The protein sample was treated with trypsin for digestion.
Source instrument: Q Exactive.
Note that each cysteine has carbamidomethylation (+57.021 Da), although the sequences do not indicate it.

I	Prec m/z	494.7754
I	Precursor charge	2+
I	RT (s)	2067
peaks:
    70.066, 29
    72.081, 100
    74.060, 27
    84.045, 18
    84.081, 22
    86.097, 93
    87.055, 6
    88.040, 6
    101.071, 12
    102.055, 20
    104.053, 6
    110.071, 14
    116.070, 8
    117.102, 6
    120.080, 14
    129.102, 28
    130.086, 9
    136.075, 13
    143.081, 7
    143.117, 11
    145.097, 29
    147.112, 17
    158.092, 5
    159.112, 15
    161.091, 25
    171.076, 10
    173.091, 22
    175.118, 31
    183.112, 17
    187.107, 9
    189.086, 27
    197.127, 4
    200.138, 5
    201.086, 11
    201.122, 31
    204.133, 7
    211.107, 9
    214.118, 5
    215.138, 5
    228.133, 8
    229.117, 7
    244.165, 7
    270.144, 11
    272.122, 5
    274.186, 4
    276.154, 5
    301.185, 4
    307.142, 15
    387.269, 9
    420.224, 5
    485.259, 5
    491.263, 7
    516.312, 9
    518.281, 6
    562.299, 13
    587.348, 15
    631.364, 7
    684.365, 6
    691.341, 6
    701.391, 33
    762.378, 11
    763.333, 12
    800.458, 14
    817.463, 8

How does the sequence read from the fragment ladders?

For the precursor at m/z 494.7754 in charge state 2+, the neutral mass is 987.536 Da.

y fragments, read from the C-terminus, starting with one water and one proton (19.018):
y1 175.118: +156.100 = R
y2 274.186: +99.068 = V
y3 387.269: +113.083 = L/I
y4 516.312: +129.043 = E
y5 587.348: +71.036 = A
y6 701.391: +114.043 = N
y7 800.458: +99.067 = V
Delta (MH+ - last y): 188.09 = tentatively S + T, order unknown

These singly charged ions give only part of the sequence: {188.09}VNAELVR. L stands for leucine or isoleucine, which have the same mass.

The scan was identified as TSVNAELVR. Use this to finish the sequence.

- TS: calculated 188.080, observed 188.09
Its calculated mass is 987.535 Da, and the precursor gives 987.536.

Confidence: very strong, 99%
Identified fragments:
imm. V	72.081
a1	74.060
imm. E-H2O	84.045
imm. L/I	86.097
imm. N	87.055
imm. E	102.055
y1-NH3	158.092
int(SV-CO)	159.112
a2	161.091
b2-H2O	171.076
int(AE-CO)	173.091
y1	175.118
int(SV)	187.107
b2	189.086
int(AE)	201.086
int(VN)	214.118
b3-H2O	270.144
y2	274.186
y3	387.269
y4	516.312
y5	587.348
y6-NH3	684.365
y6	701.391
y7	800.458